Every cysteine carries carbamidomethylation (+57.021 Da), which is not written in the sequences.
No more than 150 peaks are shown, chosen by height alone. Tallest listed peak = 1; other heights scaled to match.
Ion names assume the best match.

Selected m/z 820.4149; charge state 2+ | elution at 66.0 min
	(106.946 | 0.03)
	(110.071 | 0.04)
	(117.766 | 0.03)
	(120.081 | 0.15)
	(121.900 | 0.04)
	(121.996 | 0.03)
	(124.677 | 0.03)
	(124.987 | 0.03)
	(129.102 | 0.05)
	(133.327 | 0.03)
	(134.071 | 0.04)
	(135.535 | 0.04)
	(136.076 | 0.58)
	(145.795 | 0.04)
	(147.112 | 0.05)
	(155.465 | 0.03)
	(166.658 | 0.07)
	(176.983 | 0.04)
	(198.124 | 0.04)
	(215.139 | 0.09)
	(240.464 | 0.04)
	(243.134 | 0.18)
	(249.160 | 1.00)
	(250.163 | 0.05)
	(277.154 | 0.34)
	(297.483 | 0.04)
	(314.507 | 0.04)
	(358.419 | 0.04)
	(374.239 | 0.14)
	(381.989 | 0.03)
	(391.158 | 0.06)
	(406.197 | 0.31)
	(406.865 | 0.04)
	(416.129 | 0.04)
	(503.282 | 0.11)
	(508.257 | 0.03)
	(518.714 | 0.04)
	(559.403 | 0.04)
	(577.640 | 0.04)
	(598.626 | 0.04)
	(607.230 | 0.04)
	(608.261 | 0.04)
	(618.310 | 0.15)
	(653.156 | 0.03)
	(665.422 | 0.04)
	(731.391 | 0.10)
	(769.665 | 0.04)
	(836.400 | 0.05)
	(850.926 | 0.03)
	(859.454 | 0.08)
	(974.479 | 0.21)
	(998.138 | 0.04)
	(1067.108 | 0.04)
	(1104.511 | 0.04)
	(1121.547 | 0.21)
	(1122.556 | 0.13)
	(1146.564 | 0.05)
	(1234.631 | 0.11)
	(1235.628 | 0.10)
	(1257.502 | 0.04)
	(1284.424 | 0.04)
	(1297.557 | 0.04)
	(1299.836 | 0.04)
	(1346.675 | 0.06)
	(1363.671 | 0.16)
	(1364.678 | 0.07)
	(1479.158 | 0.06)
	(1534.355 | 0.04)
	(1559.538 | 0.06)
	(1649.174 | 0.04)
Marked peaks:
* 147.112 = y1
* 374.239 = y3
* 503.282 = y4
* 618.310 = y5
* 731.391 = y6
* 859.454 = y7
* 974.479 = y8
* 1121.547 = y9
* 1234.631 = y10
* 1363.671 = y11
* 277.154 = b2
* 406.197 = b3
* 129.102 = y1-H2O
* 1104.511 = y9-NH3
* 249.160 = a2
* 215.139 = int IE-CO
* 243.134 = int IE
* 391.158 = int FDQ
* 120.081 = immonium F
* 136.076 = immonium Y
* 250.163 = a2 M+1
* 1122.556 = y9 M+1
* 1235.628 = y10 M+1
* 1364.678 = y11 M+1
Leading candidate: YIELFDQIDENLK, 99%
Mods: none | Chemical formula: C75H114N16O25 | Backbone bonds with an ion: 10 of 12 | Observed mass: 1638.815 Da | Residues whose order the peaks leave open: Y1-I2, N11-L12

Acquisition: Species of origin: Homo sapiens. Recorded for this sample: clinical group: histologically normal; time: adult; material: liver; extract: basic reversed-phase peptide fractionation; method: basic reversed-phase fractionation, LTQ Orbitrap Velos; fraction: 24. The data were collected using HCD fragmentation.